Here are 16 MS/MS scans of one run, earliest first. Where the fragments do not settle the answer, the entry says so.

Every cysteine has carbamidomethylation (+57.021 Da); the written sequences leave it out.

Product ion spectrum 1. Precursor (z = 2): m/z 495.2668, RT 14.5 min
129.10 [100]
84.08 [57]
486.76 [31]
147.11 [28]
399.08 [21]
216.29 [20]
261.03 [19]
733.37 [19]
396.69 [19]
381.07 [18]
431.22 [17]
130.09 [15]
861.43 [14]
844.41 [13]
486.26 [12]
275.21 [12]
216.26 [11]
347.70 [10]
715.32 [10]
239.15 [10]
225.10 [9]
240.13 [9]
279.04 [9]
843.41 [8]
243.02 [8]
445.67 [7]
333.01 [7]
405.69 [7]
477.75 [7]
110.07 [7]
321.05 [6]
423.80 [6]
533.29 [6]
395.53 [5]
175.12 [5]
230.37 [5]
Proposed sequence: KQAEEEKK
Confidence: high, 85%
Fragment matches: imm. K-NH3 84.08, y1-H2O 129.10, y1-NH3 130.09, y1 147.11, b2-H2O 239.15, b2-NH3 240.13, y2 275.21, y7 2+ 431.22, prec-H2O 2+ 486.26, prec-NH3 2+ 486.76, y4 533.29, b6 715.32, y6 733.37, b7 843.41, y7-NH3 844.41, y7 861.43

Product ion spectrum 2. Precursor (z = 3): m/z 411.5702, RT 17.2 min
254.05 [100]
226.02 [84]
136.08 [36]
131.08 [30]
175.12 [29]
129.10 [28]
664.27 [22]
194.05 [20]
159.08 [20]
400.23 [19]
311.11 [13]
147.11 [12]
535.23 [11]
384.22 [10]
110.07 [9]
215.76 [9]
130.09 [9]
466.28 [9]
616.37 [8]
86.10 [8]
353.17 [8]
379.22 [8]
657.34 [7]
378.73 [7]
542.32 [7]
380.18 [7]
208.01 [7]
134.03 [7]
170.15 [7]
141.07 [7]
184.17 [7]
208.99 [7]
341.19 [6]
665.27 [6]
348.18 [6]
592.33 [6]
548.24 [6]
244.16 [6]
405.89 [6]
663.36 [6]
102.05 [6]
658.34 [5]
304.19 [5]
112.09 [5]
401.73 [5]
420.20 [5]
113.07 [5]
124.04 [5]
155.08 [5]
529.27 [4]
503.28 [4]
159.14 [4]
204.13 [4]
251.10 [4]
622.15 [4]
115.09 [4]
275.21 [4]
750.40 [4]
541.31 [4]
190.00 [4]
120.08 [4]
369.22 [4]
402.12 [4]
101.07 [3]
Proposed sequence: RAPTGQRPPPR
Confidence: low, 45%
Fragment matches: imm. Q 101.07, imm. R-NH3 112.09, y1 175.12, y3 369.22, b7 2+ 384.22, prec-NH3 3+ 405.89, y4 466.28, y9 2+ 503.28, b7-NH3 750.40

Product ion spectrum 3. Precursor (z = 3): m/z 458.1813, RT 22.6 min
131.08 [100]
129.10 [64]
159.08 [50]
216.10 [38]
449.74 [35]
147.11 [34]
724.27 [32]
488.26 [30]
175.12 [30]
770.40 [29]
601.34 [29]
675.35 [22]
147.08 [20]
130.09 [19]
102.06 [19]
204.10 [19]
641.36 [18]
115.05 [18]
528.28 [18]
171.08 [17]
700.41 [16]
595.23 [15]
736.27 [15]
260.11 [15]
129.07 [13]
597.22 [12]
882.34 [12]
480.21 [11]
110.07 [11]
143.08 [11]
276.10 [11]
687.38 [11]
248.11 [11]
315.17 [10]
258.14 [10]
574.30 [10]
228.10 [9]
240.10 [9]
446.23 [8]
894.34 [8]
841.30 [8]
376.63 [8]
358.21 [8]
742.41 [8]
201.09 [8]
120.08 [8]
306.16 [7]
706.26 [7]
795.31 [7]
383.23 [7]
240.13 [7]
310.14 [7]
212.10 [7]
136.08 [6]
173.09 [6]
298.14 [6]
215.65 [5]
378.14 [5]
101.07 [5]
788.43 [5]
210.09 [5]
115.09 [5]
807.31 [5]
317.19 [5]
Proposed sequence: no peptide assigned

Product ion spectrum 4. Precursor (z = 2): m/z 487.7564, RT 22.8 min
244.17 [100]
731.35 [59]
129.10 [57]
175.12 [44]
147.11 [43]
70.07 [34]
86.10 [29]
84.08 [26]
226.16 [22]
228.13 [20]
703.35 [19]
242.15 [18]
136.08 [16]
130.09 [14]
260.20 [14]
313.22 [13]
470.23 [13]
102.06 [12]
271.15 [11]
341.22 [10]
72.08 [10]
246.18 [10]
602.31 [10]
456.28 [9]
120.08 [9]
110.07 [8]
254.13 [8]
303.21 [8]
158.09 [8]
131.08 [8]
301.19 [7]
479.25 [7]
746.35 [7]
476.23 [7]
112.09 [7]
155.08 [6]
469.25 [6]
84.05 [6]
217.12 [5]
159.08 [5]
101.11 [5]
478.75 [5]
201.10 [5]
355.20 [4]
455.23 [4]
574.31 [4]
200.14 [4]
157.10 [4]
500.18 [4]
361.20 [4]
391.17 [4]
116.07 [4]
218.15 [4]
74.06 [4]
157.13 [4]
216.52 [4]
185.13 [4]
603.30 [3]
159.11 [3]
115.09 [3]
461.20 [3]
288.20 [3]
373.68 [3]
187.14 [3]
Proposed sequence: NRPSFEPK
Confidence: moderate, 80%
Fragment matches: imm. P 70.07, imm. E-H2O 84.05, imm. K-NH3 84.08, imm. K 101.11, imm. E 102.06, imm. R-NH3 112.09, imm. F 120.08, y1-H2O 129.10, y1-NH3 130.09, y1 147.11, y2-H2O 226.16, y2 244.17, b2-NH3 254.13, b2 271.15, y3-H2O 355.20, b4 455.23, PSFE internal 461.20, prec-H2O 2+ 478.75, prec-NH3 2+ 479.25, a5 574.31, b5 602.31, a6 703.35, b6 731.35

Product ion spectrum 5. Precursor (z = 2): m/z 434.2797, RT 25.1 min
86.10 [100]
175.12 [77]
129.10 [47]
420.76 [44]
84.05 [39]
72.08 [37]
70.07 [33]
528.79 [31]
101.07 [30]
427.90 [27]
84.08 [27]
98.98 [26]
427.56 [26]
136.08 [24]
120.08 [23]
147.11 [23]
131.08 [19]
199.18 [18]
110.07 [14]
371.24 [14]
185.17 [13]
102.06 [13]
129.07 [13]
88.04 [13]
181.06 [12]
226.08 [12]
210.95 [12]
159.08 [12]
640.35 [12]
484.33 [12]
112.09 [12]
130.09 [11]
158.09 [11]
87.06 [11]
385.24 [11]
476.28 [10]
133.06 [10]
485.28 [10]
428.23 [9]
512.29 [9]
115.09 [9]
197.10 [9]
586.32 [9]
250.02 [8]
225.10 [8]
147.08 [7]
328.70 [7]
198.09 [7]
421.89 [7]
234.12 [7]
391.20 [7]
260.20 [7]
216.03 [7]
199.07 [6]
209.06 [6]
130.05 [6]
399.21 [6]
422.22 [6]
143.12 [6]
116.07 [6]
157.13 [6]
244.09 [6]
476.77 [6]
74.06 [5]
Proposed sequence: unidentified

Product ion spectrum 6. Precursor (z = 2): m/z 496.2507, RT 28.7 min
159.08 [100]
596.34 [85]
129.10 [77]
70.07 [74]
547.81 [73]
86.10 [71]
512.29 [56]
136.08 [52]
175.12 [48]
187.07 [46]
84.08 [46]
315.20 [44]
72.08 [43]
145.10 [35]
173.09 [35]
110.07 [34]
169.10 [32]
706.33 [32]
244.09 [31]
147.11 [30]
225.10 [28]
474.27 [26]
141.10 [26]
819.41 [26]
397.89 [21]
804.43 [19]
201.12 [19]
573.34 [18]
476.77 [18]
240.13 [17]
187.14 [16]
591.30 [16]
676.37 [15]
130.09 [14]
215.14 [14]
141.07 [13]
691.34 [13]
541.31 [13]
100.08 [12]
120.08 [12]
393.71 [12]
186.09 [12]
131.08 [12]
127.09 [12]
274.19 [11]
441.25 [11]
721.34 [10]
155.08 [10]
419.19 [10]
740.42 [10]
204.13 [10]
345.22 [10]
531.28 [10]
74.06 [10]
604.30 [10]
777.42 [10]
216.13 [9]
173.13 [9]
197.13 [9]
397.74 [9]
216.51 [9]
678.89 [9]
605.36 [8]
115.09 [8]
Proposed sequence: no confident match

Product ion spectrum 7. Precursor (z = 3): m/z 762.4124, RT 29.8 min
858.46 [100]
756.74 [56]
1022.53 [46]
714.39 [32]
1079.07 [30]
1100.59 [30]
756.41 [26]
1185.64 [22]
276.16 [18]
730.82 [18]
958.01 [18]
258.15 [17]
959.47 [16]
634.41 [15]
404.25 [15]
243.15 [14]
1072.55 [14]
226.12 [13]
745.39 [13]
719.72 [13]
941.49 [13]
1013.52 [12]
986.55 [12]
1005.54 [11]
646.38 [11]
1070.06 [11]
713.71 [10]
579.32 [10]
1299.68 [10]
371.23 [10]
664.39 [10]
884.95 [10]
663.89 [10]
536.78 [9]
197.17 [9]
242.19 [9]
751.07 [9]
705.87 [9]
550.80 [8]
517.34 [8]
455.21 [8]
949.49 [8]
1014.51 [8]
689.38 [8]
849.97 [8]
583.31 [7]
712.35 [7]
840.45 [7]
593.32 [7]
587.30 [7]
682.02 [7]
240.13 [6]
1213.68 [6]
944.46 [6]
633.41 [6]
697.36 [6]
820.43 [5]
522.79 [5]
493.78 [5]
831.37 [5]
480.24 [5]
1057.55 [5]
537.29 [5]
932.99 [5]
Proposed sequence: not identified

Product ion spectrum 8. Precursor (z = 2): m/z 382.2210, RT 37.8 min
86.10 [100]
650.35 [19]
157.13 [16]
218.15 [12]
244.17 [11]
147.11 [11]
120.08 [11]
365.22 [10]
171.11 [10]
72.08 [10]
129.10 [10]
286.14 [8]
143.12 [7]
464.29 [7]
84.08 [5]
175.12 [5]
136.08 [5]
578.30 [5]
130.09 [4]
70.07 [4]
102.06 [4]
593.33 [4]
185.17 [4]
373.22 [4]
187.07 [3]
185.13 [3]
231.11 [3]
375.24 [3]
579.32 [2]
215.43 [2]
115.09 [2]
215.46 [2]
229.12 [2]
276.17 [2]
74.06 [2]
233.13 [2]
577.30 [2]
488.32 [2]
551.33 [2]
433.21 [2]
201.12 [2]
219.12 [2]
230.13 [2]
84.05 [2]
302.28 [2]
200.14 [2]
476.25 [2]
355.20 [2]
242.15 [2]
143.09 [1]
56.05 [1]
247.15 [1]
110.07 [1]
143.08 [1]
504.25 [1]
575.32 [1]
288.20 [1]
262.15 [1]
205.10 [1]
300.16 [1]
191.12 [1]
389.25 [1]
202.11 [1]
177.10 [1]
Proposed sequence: LGEVFAK
Confidence: high, 95%
Fragment matches: imm. V 72.08, imm. E-H2O 84.05, imm. K-NH3 84.08, imm. L/I 86.10, imm. E 102.06, imm. F 120.08, y1-H2O 129.10, y1-NH3 130.09, a2 143.12, y1 147.11, b2 171.11, GE internal 187.07, FA-CO internal 191.12, y2-H2O 200.14, y2-NH3 201.12, y2 218.15, FA internal 219.12, EV internal 229.12, VF internal 247.15, GEV internal 286.14, b3 300.16, y3 365.22, prec-H2O 2+ 373.22, GEVF internal 433.21, y4 464.29, y5-H2O 575.32, y5 593.33, y6 650.35

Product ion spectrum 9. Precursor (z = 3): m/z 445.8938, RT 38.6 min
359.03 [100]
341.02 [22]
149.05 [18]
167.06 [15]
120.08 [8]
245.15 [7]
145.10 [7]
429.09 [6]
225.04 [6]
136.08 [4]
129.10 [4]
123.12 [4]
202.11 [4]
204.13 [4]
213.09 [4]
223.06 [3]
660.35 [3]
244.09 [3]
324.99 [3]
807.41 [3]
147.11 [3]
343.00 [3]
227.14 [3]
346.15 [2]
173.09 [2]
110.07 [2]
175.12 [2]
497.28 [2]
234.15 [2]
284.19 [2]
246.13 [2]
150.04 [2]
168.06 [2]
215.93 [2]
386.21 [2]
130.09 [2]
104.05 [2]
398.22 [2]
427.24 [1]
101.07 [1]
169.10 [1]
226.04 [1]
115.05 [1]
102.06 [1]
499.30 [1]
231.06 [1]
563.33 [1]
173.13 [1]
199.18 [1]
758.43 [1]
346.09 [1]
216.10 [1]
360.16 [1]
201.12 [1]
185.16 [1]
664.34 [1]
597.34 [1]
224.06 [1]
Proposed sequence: TAGGEIFYVNHK
Confidence: high, 90%
Fragment matches: imm. E 102.06, imm. H 110.07, imm. F 120.08, y1-H2O 129.10, y1-NH3 130.09, imm. Y 136.08, a2 145.10, y1 147.11, b2 173.09, y3 398.22, y4 497.28, y5 660.35, y6 807.41

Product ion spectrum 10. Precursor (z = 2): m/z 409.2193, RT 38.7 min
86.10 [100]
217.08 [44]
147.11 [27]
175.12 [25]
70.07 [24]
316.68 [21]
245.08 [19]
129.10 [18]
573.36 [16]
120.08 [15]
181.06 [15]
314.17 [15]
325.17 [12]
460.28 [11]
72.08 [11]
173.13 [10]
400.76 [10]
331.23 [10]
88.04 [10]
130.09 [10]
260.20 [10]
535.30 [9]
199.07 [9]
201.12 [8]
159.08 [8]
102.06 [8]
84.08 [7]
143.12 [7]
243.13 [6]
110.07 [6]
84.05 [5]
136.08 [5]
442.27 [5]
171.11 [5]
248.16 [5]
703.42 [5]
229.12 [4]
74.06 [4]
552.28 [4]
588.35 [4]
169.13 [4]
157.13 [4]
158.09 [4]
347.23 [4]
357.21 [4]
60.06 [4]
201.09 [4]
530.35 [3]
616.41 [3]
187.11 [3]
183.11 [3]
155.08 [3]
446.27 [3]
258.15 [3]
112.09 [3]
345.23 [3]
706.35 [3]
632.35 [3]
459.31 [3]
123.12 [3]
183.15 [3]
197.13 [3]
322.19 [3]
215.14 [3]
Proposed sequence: DELEAIK
Confidence: high, 90%
Fragment matches: imm. E-H2O 84.05, imm. K-NH3 84.08, imm. L/I 86.10, a1 88.04, imm. E 102.06, y1-H2O 129.10, y1-NH3 130.09, y1 147.11, EA internal 201.09, EL-CO internal 215.14, a2 217.08, EL internal 243.13, b2 245.08, y2 260.20, LEA internal 314.17, y3 331.23, y4-H2O 442.27, y4 460.28, y5 573.36

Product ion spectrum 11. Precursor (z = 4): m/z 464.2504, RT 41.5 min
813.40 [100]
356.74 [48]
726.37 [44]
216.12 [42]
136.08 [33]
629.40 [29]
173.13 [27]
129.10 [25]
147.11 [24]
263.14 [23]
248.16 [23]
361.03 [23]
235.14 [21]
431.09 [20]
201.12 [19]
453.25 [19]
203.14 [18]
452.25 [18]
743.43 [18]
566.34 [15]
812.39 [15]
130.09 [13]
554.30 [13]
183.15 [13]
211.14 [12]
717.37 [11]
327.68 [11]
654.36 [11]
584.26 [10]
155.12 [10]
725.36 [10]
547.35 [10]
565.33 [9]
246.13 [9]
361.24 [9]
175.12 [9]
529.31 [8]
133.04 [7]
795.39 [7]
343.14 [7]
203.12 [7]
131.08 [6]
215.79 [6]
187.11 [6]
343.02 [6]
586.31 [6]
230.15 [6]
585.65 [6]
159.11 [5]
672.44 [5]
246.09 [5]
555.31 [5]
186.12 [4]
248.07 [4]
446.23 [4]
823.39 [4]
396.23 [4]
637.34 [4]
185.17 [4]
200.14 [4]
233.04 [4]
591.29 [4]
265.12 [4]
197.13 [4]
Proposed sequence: VMNVHEKPDGSISVLTK
Confidence: high, 90%
Fragment matches: y1-H2O 129.10, y1-NH3 130.09, y1 147.11, a2 203.12, y2-H2O 230.15, y2 248.16, y3 361.24, y5 547.35, y16 3+ 585.65, y12 2+ 637.34, b15-NH3 2+ 795.39
Further peaks fit a co-eluting peptide: ISCIGFTK/2 at m/z 463.24, with b2 201.12, y4 452.25, y5 565.33, y6 725.36, y7 812.39

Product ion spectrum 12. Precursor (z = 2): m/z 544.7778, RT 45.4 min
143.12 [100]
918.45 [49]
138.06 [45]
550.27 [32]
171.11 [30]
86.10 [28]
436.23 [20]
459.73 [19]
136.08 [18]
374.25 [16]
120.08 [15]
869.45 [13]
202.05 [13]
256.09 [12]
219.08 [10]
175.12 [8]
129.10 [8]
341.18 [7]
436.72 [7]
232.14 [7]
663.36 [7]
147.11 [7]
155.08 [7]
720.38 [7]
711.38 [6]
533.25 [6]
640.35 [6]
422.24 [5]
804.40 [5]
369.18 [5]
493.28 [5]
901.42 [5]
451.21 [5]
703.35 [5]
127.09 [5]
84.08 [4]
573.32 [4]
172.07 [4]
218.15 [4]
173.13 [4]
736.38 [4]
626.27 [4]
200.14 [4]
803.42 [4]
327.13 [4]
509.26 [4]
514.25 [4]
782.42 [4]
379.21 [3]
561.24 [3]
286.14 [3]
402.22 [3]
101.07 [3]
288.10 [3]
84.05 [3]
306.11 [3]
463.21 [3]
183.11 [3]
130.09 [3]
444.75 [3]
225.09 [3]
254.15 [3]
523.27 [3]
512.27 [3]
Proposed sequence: AVDAASRGEGR
Confidence: very low, 30%
Fragment matches: imm. E-H2O 84.05, a2 143.12, b2 171.11, y1 175.12, y2 232.14, b3 286.14, y8 2+ 402.22, y9-NH3 2+ 451.21, y9 2+ 459.73, y10 2+ 509.26, y8 803.42, y9-NH3 901.42, y9 918.45

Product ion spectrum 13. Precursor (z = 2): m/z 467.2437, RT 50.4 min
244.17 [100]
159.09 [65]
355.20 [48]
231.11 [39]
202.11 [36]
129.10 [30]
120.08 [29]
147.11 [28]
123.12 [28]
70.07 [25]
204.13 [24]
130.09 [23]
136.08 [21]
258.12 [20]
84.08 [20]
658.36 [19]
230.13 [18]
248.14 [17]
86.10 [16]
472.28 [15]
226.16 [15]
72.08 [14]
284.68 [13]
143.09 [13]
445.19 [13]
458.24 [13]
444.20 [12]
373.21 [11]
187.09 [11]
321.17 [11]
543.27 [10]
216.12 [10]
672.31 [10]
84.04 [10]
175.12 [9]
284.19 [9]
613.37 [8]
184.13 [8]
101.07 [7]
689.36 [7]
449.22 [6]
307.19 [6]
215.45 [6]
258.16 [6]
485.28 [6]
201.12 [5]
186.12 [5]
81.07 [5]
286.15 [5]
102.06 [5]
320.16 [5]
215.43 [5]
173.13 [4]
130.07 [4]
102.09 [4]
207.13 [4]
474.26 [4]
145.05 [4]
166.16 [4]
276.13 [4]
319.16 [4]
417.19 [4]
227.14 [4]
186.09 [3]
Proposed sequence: QFWVEPK
Confidence: high, 95%
Fragment matches: imm. P 70.07, imm. V 72.08, imm. E-H2O 84.04, imm. K-NH3 84.08, a1 101.07, imm. E 102.06, imm. F 120.08, y1-H2O 129.10, y1-NH3 130.09, y1 147.11, imm. W 159.09, y2-H2O 226.16, y2-NH3 227.14, y2 244.17, a2 248.14, b2-H2O 258.12, WV-CO internal 258.16, b2 276.13, WV internal 286.15, y5-NH3 2+ 321.17, y3-H2O 355.20, y3 373.21, b3-H2O 444.20, b3-NH3 445.19, prec-H2O 2+ 458.24, y4 472.28, b4-H2O 543.27, y5 658.36, b5-H2O 672.31

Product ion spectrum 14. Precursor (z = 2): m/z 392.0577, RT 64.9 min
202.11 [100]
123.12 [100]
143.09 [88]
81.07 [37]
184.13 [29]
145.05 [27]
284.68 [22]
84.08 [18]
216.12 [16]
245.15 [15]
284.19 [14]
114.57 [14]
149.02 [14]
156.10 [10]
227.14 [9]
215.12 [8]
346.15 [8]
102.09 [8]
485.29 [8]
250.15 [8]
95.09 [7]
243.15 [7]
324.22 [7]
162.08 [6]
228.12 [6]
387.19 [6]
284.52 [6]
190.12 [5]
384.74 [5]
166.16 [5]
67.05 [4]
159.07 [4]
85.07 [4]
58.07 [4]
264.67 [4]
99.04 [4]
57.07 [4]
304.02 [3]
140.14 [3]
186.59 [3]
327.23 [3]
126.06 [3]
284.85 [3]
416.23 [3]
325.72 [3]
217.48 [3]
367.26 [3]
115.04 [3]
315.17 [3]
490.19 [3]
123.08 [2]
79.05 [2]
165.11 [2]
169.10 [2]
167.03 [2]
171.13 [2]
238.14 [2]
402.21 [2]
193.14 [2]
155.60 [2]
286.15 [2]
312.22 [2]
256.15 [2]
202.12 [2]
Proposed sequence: no reliable match

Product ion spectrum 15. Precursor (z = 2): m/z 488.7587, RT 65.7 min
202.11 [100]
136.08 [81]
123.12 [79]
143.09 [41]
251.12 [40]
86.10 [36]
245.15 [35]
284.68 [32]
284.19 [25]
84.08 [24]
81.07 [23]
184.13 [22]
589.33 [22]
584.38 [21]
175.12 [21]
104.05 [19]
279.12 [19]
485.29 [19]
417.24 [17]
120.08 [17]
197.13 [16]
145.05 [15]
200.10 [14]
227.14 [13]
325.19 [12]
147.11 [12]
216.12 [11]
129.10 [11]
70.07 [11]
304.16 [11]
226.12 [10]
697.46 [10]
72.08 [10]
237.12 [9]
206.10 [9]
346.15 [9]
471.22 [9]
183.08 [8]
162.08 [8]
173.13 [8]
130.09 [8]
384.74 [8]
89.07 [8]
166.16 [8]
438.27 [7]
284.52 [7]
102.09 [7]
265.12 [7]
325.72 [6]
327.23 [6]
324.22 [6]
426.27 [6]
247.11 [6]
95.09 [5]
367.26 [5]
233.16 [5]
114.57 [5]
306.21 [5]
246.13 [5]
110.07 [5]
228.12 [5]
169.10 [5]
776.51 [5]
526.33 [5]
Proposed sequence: [Gln->pyro-Glu]-QIYTAIER
Confidence: low, 50%
Fragment matches: imm. L/I 86.10, imm. Y 136.08, y1 175.12, a2 197.13, y2 304.16, y3 417.24, b4-H2O 471.22, y5 589.33

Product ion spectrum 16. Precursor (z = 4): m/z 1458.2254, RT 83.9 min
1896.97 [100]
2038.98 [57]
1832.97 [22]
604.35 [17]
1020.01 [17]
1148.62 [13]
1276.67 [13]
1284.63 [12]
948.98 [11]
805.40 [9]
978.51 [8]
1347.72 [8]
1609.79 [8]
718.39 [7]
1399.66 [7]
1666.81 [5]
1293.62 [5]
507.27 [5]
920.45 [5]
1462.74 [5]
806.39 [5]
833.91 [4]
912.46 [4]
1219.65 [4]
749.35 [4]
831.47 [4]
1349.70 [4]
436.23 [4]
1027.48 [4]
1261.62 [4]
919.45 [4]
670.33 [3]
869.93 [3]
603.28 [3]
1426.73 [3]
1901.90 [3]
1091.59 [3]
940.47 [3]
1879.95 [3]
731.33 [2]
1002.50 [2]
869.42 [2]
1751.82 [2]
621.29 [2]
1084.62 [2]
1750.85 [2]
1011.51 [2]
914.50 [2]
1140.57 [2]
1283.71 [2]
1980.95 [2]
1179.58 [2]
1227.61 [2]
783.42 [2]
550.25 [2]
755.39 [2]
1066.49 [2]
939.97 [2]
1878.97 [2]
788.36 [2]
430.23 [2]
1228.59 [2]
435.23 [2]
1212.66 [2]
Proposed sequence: unassigned

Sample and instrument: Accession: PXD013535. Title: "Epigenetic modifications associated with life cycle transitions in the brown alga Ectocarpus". Sample: Ectocarpus siliculosus. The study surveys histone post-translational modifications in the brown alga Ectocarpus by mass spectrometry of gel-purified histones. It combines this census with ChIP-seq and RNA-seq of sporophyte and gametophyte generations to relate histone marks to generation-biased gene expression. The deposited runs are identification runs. Experimental condition: strain: Ec32; material: histones from isolated nuclei; extract: acid-extracted histones, SDS-PAGE gel band, protease digest. The peptides come from proteins digested with trypsin. Acquisition: HCD on Q Exactive HF-X.